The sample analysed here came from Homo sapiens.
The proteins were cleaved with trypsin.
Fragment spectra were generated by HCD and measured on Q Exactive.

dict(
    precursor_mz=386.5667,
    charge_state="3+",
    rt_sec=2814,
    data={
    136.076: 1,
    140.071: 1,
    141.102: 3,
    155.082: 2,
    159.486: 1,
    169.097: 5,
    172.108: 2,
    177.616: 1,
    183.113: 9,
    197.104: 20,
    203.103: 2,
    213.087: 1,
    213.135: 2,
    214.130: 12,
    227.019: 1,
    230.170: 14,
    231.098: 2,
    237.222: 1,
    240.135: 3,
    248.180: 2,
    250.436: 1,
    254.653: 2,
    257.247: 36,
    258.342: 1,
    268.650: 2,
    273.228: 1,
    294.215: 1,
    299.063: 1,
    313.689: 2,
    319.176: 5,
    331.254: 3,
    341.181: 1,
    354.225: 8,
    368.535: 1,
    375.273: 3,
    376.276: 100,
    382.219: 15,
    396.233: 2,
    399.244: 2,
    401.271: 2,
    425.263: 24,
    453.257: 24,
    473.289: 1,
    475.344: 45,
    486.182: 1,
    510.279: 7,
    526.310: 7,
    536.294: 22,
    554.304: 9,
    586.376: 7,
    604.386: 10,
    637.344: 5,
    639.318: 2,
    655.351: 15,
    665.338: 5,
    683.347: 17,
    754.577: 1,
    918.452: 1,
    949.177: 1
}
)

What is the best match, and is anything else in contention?
GRPAATEVK[TMT6plex] (near certain, 99%)

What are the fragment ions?
376.28 (y1), 475.34 (y2), 425.26 (a5), 453.26 (b5), 536.29 (b6-H2O), 197.10 (b2-NH3), 683.35 (b7), 655.35 (a7), 382.22 (b4), 230.17 (cleaved tag), 214.13 (b2), 604.39 (y3), 554.30 (b6), 354.23 (a4), 526.31 (a6), 586.38 (y3-H2O), 665.34 (b7-H2O), 169.10 (int. PA), 141.10 (int. PA-CO), 240.14 (int. PAA), 203.10 (int. TE-CO), 231.10 (int. TE), 396.23 (int. RPAA), 268.65 (b6-H2O 2+), 341.18 (int. PAAT), 213.09 (int. TE-H2O)

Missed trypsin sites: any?
No site was missed.